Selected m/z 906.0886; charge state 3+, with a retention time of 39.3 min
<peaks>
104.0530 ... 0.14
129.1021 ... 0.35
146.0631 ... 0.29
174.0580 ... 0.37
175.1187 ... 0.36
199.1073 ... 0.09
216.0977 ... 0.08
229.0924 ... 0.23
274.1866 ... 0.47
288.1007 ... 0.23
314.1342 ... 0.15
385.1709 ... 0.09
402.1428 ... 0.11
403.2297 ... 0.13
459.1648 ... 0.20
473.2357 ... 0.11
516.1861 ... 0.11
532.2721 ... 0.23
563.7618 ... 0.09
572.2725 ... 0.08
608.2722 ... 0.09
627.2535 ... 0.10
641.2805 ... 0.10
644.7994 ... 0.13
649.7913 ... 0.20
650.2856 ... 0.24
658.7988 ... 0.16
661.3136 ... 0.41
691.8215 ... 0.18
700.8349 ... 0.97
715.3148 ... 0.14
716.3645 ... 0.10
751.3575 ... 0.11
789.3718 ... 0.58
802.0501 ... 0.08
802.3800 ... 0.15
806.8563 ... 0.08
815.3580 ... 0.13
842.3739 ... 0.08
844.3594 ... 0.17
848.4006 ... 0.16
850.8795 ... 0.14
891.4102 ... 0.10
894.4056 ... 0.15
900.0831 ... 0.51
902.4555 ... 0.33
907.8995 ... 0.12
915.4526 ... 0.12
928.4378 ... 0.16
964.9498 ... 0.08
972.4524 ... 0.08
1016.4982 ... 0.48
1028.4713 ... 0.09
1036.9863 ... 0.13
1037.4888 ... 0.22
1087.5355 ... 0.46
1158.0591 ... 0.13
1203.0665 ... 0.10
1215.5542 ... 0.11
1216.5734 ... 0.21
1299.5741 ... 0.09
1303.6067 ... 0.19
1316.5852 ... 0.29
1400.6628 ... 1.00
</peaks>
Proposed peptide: [+42.0106]-MNNGGKAEKENTPSEANLQEEEVR
Confidence: very strong, 99%
Other candidates: none found
Theoretical neutral mass: 2715.2406 Da
Mass error: +1.2 ppm
Explained intensity: 84%
Bond coverage: 22 of 23
Source protein: RNA-binding protein with multiple splicing (RBPMS, Q93062)
Organism: Homo sapiens
Residues whose order the peaks leave open: E10-N11
Assignments:
ion	m/z
y(1)+	175.1187
y(2)+	274.1866
y(3)+	403.2297
y(4)+	532.2721
y(5)+	661.3136
y(6)+	789.3718
y(7)+	902.4555
y(8)+	1016.4982
y(9)+	1087.5355
y(10)+	1216.5734
y(11)+	1303.6067
y(12)+	1400.6628
y(12)++	700.8349
y(13)++	751.3575
y(18)++	1036.9863
y(21)++	1158.0591
y(23)+++	848.4006
b(1)+	174.0580
b(2)+	288.1007
b(3)+	402.1428
b(4)+	459.1648
b(5)+	516.1861
b(7)+	715.3148
b(8)+	844.3594
b(9)+	972.4524
b(11)++	608.2722
b(12)+	1316.5852
b(12)++	658.7988
b(15)++	815.3580
b(16)++	850.8795
b(17)++	907.8995
b(19)++	1028.4713
y(16)-NH3++	928.4378
b(6)-NH3+	627.2535
b(6)-NH3++	314.1342
b(12)-H2O++	649.7913
b(12)-NH3++	650.2856
a(1)+	146.0631
parent-H2O+++	900.0831
internal TP	199.1073
internal NT	216.0977
internal NN	229.0924
internal PSEA	385.1709
internal KENT	473.2357
immonium M	104.0530
y(18)++ isotope	1037.4888

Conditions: The sample analysed here came from Homo sapiens. Sample details: method: strong cation exchange fractionation; extract: strong cation exchange peptide fraction; fraction: SCX fraction 3. Proteolytic enzyme: trypsin. Fragmentation method: HCD.